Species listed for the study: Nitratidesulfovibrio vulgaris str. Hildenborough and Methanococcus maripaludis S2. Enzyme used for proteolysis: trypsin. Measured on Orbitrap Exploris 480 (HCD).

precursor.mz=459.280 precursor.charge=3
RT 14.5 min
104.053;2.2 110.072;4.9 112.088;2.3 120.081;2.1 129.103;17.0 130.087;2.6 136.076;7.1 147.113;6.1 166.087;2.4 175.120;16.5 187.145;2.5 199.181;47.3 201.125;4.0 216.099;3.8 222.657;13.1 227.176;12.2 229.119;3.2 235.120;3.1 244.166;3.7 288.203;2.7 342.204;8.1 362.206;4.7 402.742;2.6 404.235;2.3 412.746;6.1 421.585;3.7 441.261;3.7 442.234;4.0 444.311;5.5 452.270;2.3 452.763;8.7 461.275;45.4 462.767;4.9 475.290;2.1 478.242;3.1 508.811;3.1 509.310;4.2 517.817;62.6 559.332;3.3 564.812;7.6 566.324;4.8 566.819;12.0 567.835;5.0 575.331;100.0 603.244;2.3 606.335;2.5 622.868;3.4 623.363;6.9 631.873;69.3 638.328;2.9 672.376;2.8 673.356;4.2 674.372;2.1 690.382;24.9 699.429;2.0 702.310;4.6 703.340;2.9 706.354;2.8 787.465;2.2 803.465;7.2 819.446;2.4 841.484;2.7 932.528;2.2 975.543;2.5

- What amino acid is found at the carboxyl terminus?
  Arginine, symbol R.

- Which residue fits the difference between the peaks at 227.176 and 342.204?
  A difference of 115.028 is observed; it matches aspartate (D), residue mass 115.027.

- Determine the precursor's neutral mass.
  First m/z − 1.00728, then × 3: 1374.818 Da.

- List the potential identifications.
  ILDLPHKDLRR
Posterior probability: 0.99

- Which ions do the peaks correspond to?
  [(110.072, "imm H"), (112.088, "imm R-NH3"), (175.120, "y1"), (199.181, "a2"), (201.125, "internal LD-CO"), (222.657, "y3++"), (227.176, "b2"), (229.119, "internal LD"), (235.120, "internal PH"), (342.204, "b3"), (404.235, "y6-NH3++"), (412.746, "y6++"), (421.585, "y10+++"), (452.270, "y7-H2O++"), (452.763, "y7-NH3++"), (461.275, "y7++"), (478.242, "internal PHKD"), (508.811, "y8-H2O++"), (517.817, "y8++"), (559.332, "y4"), (566.324, "y9-H2O++"), (566.819, "y9-NH3++"), (575.331, "y9++"), (622.868, "y10-H2O++"), (623.363, "y10-NH3++"), (631.873, "y10++"), (932.528, "b8")]